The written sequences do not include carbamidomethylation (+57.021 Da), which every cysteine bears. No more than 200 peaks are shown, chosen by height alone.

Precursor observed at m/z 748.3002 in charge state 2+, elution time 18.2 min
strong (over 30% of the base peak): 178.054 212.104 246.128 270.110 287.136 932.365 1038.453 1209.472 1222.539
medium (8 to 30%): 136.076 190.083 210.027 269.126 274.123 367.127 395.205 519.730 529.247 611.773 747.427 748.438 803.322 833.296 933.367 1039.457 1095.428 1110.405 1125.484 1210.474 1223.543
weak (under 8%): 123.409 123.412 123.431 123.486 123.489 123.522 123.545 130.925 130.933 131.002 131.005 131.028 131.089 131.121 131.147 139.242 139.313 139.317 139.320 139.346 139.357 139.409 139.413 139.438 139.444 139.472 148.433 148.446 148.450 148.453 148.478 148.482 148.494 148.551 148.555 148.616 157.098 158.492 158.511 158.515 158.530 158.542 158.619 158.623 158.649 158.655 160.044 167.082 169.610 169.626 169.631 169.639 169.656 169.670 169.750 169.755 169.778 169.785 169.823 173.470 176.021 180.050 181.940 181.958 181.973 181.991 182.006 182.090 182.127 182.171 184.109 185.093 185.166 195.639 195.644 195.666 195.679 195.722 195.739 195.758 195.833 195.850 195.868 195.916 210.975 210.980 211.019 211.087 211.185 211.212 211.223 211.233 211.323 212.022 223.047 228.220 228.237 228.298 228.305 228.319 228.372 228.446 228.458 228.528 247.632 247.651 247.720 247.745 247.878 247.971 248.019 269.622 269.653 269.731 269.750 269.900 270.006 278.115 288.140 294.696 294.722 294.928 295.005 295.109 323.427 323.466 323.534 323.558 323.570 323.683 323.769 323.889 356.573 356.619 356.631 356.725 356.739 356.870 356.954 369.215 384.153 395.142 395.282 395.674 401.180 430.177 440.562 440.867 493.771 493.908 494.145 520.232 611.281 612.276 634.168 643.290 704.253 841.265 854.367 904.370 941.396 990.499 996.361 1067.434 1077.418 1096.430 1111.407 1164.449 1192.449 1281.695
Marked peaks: 136.076 [imm. Y], 190.083 [y_2], 269.126 [y_3-H2O], 270.110 [y_3-NH3], 287.136 [y_3], 288.140 [y_3 M+1], 369.215 [b_4], 384.153 [y_4-NH3], 401.180 [y_4], 430.177 [internal PTAC], 529.247 [b_5], 643.290 [b_7], 803.322 [b_8], 904.370 [a_9], 932.365 [b_9], 933.367 [b_9 M+1], 1067.434 [a_10], 1077.418 [b_10-H2O], 1095.428 [b_10], 1096.430 [b_10 M+1], 1192.449 [b_11-NH3], 1209.472 [b_11], 1210.474 [b_11 M+1]
Top candidate: VPTACGGCEYNPNG 99%
Molecular formula: C60H90N18O23S2; Precursor mass error: -0.6 ppm; Share of listed intensity explained: 25%; Bonds covered: 8 of 13; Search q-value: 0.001; Taxon: Kuenenia stuttgartiensis; Order taken from the database: V1-A4, N13-G14

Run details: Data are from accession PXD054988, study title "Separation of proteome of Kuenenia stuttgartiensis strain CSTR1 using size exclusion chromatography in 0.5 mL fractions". In terms of species, the sample is from Candidatus Kuenenia stuttgartensis. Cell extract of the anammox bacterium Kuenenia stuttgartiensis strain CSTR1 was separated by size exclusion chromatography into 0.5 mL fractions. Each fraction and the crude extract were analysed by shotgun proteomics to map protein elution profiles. Sample details: run type: fraction series; strain: CSTR1; material: cell extract; extract: size exclusion fraction F17 (0.5 mL); fraction: F17. The protein sample was treated with trypsin for digestion. Measured on Orbitrap Fusion (HCD).